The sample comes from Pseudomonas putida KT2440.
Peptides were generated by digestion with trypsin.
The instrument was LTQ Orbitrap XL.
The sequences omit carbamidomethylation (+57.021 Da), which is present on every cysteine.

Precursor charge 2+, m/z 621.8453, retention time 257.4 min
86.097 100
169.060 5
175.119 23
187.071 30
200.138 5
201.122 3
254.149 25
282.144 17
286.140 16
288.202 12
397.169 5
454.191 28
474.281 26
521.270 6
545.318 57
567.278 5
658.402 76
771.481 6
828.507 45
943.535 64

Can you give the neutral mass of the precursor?
Applying (m/z − 1.00728) × 2 yields 1241.676 Da.

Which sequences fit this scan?
EGIDGLLAWLR
Assignment confidence: secure

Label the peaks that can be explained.
* 86.10 = imm. L/I
* 169.06 = b2-H2O
* 175.12 = y1
* 187.07 = b2
* 282.14 = b3-H2O
* 286.14 = int GID
* 288.20 = y2
* 397.17 = b4-H2O
* 454.19 = b5-H2O
* 474.28 = y3
* 545.32 = y4
* 567.28 = b6-H2O
* 658.40 = y5
* 771.48 = y6
* 828.51 = y7
* 943.54 = y8

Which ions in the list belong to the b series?
b2.

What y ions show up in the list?
y1, y2, y3, y4, y5, y6, y7 and y8.